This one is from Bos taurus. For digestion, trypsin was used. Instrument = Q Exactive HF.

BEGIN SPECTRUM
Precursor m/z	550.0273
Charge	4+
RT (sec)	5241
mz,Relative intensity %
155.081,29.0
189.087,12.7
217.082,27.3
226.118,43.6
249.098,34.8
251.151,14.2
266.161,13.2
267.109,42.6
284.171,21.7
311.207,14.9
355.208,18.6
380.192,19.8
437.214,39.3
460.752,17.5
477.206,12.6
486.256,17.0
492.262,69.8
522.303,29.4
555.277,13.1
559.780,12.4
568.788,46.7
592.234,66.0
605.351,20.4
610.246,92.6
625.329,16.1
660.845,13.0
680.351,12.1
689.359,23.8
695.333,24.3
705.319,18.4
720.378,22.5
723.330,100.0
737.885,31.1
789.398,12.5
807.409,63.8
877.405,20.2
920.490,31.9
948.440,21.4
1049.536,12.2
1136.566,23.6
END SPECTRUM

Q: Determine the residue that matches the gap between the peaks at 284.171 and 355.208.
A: Spacing 71.037 -> alanine (A), residue mass 71.037.

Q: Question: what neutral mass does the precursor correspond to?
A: 2196.080 Da, calculated as (m/z − 1.00728) × 4.

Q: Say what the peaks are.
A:
* 284.171 = y2+
* 355.208 = y3+
* 492.262 = y4+
* 605.351 = y5+
* 720.378 = y6+
* 807.409 = y7+
* 920.490 = y8+
* 460.752 = y8++
* 1049.536 = y9+
* 1136.566 = y10+
* 568.788 = y10++
* 625.329 = y11++
* 660.845 = y12++
* 689.359 = y13++
* 737.885 = y14++
* 267.109 = b2+
* 380.192 = b3+
* 610.246 = b5+
* 723.330 = b6+
* 877.405 = b8+
* 948.440 = b9+
* 266.161 = y2-H2O+
* 789.398 = y7-H2O+
* 559.780 = y10-H2O++
* 680.351 = y13-H2O++
* 249.098 = b2-H2O+
* 477.206 = b4-H2O+
* 592.234 = b5-H2O+
* 705.319 = b6-H2O+
* 695.333 = a6+
* 155.081 = int PG
* 189.087 = int SE-CO
* 217.082 = int SE
* 226.118 = int PGA
* 251.151 = int HL
* 437.214 = int DLHA
* 555.277 = int PGALSE

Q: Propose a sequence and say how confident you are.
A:
  EHLDDLPGALSELSDLHAHK 99%

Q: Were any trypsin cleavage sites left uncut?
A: No site was missed.

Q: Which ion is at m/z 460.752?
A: Peak m/z 460.752 -> y8++: the last 8 residues (LSDLHAHK), charge 2+.

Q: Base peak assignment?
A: At m/z 723.330 the ion is b6+, which denotes the first 6 residues (EHLDDL), charge 1+.

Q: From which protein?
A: Hemoglobin subunit alpha (HBA, P01966), residues 72 to 91; it is shared, with other genes numbering 1.